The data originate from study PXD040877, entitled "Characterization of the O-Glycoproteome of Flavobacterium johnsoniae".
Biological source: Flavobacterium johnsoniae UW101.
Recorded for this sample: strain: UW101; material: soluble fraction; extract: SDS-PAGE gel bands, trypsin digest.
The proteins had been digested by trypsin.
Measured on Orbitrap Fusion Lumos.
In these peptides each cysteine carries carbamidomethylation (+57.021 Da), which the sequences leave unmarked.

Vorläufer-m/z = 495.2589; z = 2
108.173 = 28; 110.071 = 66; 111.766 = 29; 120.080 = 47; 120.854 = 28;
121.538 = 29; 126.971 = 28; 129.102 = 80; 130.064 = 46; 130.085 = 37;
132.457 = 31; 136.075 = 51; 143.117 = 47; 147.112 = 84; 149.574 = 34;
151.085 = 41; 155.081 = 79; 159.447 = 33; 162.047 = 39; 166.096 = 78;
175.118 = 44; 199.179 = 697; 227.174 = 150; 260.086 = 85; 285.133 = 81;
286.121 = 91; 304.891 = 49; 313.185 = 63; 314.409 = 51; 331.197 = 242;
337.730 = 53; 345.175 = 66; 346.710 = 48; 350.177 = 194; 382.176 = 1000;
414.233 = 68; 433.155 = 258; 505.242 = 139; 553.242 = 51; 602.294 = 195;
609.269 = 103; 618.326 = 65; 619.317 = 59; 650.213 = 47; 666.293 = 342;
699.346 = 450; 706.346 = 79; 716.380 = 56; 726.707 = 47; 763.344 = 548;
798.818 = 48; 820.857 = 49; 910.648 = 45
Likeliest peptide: LIPGMM[Oxidation]PSK - 60%; LIPGM[Oxidation]MPSK - 35%
Protein match: DNA polymerase III subunit alpha (Fjoh_1310, A5FKC9)
Residues: 750-758
Observed mass: 988.503 Da
Peak assignments (top candidate): {"y1-H2O": 129.102, "y1-NH3": 130.085, "y1": 147.112, "int. PG": 155.081, "a2": 199.179, "b2": 227.174, "int. PGM": 286.121, "y3-H2O": 313.185, "y3": 331.197, "y7-CH4SO++": 350.177, "y7++": 382.176, "y4-CH4SO": 414.233, "int. PGMM[Oxidation]": 433.155, "y6-CH4SO": 602.294, "y5": 609.269, "y6": 666.293, "y7-CH4SO": 699.346, "y7": 763.344}